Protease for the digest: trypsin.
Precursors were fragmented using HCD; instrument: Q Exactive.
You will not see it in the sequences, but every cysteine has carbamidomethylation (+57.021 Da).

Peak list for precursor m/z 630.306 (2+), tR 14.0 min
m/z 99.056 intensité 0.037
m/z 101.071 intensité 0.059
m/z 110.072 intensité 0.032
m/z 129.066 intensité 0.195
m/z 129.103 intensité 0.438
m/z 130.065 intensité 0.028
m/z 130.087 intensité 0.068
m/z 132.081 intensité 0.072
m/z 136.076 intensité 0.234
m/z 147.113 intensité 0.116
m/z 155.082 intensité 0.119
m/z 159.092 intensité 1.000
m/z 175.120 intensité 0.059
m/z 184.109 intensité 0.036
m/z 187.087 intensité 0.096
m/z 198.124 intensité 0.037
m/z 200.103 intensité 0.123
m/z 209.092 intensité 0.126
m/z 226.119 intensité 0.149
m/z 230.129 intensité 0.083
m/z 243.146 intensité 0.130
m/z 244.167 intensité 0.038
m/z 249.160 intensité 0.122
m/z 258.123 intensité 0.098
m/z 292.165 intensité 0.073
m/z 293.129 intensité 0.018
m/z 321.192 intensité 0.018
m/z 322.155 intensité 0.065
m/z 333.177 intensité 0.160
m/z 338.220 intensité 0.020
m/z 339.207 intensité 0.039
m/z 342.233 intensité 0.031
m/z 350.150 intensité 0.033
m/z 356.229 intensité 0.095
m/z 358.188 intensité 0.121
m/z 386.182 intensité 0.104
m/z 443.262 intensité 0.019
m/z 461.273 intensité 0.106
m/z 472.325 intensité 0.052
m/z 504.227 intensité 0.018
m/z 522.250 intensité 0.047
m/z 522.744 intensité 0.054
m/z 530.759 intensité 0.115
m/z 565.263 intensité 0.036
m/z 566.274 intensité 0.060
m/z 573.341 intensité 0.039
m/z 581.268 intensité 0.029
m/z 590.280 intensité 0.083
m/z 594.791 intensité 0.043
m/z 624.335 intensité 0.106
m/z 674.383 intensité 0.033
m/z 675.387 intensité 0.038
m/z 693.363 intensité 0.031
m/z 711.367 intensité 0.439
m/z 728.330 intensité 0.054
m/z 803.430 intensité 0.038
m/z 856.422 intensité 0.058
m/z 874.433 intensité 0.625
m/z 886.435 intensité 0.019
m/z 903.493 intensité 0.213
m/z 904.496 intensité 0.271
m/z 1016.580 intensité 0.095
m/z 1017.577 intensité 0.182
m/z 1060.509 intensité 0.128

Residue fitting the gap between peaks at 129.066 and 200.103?
The distance between the peaks is 71.037, which fits the residue mass of alanine (A), 71.037.

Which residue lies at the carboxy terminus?
Lysine (K)

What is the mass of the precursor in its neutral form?
In daltons, 1258.597, from (m/z − 1.00728) × 2.

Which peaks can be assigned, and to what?
  147.113 y1
  333.177 y3
  461.273 y4
  624.335 y5
  711.367 y6
  874.433 y7
  1060.509 y8
  530.759 y8^2
  566.274 y9^2
  594.791 y10^2
  129.066 b2
  200.103 b3
  386.182 b4
  129.103 y1-18
  130.087 y1-17
  443.262 y4-18
  693.363 y6-18
  856.422 y7-18
  522.250 y8-17^2
  101.071 a2
  358.188 a4
  230.129 internal-AW-28
  258.123 internal-AW
  292.165 internal-YK
  322.155 internal-WY-28
  350.150 internal-WY
  136.076 Imm-Y
  159.092 Imm-W

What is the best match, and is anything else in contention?
  AGAWYSYKGEK (99%)

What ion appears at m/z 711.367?
The ion y6 gives the peak at m/z 711.367; it corresponds to the last 6 residues (SYKGEK), charge 1+.